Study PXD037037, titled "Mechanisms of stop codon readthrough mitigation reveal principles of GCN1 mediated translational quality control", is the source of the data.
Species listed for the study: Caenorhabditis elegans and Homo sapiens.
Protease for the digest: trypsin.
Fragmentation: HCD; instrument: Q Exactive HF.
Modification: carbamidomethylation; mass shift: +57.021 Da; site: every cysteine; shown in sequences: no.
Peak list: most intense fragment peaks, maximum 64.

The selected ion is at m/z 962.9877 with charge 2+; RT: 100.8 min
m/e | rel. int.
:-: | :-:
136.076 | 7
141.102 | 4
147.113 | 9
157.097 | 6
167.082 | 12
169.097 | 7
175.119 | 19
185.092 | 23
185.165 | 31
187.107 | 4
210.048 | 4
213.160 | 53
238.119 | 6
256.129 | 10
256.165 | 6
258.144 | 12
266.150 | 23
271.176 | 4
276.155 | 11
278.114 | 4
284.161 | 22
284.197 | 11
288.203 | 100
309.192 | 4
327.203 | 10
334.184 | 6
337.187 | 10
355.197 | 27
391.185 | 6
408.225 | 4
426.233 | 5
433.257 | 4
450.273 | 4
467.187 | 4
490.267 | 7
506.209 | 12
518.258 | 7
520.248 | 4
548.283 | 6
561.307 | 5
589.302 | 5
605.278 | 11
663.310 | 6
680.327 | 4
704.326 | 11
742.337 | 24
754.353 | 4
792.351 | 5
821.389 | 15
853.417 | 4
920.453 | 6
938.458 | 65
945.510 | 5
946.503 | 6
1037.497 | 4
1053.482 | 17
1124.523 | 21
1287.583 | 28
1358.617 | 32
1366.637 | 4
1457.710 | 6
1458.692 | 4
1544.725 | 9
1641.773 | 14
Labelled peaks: 147.113 = y1, 276.155 = y2, 391.185 = y3, 506.209 = y4, 605.278 = y5, 742.337 = y6, 938.458 = y8, 1053.482 = y9, 1124.523 = y10, 1287.583 = y11, 1358.617 = y12, 1544.725 = y14, 1641.773 = y15, 821.389 = y15^2, 213.160 = b2, 284.197 = b3, 258.144 = y2-H2O, 920.453 = y8-H2O, 450.273 = b5-H2O, 185.165 = a2, 141.102 = int(AP-CO), 157.097 = int(PS-CO), 167.082 = int(PS-H2O), 169.097 = int(AP), 185.092 = int(PS), 187.107 = int(SV), 238.119 = int(APS-H2O), 256.129 = int(APS), 266.150 = int(PSV-H2O), 284.161 = int(PSV), 355.197 = int(APSV), 433.257 = int(PVHV), 467.187 = int(HVDD), 518.258 = int(PSVAY), 548.283 = int(PVHVD), 589.302 = int(PSVAYA), 663.310 = int(PVHVDD), 136.076 = Y immonium
Assignment: VLAPSVAYADPVHVDDEK
Chance of being right: 0.99
Other candidates: -
Mods: none
Theoretical neutral mass: 1923.9578 Da
Error: +1.6 ppm
Intensity explained: 70%
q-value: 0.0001
Protein: Piwi domain-containing protein (csr-1, H2KZD5)
Position in protein: 563-580
Observed mass: 1923.961 Da
Order not fixed by the main ion series: V1-L2, S5-V6, P11-V12